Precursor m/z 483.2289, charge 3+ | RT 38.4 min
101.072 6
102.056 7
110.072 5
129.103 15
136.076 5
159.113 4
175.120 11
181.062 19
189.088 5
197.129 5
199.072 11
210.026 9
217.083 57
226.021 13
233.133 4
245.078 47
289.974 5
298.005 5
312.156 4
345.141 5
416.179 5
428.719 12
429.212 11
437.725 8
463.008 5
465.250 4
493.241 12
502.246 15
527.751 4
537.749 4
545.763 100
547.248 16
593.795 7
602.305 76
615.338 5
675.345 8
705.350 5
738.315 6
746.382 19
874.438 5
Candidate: DEISEQAKENER (near certain)
Modifications: none; Molecular formula: C57H94N18O26; Error: +4.3 ppm; Backbone bonds with an ion: 8 of 11
Annotated peaks: 101.072: Q immonium | 102.056: E immonium | 175.120: y1 | 217.083: a2 | 245.078: b2 | 345.141: internal-SEQ | 416.179: internal-SEQA | 428.719: y7-H2O++ | 429.212: y7-NH3++ | 437.725: y7++ | 493.241: y8-H2O++ | 502.246: y8++ | 545.763: y9++ | 547.248: y4 | 593.795: y10-NH3++ | 602.305: y10++ | 675.345: y5 | 746.382: y6 | 874.438: y7

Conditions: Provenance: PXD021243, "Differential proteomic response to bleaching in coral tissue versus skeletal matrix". Conditions of this sample: organism: Montipora capitata; material: skeletal matrix; treatment: non-bleached. The peptides result from digestion with trypsin. For these measurements the instrument was Q Exactive and fragmentation was done by HCD.